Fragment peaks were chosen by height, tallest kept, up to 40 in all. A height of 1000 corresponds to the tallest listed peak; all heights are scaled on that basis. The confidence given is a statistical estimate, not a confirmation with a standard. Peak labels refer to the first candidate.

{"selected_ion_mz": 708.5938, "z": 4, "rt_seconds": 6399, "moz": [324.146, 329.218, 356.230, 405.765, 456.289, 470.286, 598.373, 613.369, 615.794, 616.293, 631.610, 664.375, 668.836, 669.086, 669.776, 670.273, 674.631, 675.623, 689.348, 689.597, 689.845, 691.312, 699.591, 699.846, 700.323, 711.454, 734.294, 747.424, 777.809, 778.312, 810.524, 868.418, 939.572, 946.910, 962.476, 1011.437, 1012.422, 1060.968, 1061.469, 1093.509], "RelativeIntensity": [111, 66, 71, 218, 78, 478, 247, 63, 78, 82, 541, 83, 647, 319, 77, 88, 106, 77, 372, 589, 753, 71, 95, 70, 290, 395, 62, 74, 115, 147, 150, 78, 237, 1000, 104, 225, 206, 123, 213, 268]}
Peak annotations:
669.776 y12 2+
734.294 y13 2+
777.809 y14 2+
946.910 y17 2+
631.610 y17 3+
1011.437 y18 2+
674.631 y18 3+
1060.968 y19 2+
598.373 b6
711.454 b7
356.230 b7 2+
810.524 b8
405.765 b8 2+
939.572 b9
470.286 b9 2+
747.424 b14 2+
670.273 y12 2+ iso1
778.312 y14 2+ iso1
1061.469 y19 2+ iso1
Possible peptides:
#1 RTVAGIIVEPIQSEGGDN(+0.98)HASDDFFR (prob. 0.75)
Observed mass: 2830.346 Da

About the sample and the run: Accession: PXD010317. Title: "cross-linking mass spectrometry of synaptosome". The sample originates from Mus musculus. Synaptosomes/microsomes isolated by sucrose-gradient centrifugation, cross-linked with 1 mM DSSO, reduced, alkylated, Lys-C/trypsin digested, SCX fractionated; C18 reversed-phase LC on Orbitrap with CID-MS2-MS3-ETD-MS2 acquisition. Recorded for this sample: run type: fraction series; strain: C57BL/6; material: cerebellum; extract: synaptosome fraction; treatment: DSSO cross-linking; fraction: SCX fraction 17. Proteins were proteolysed with trypsin. Spectra from LTQ Orbitrap Elite, fragmentation method CID.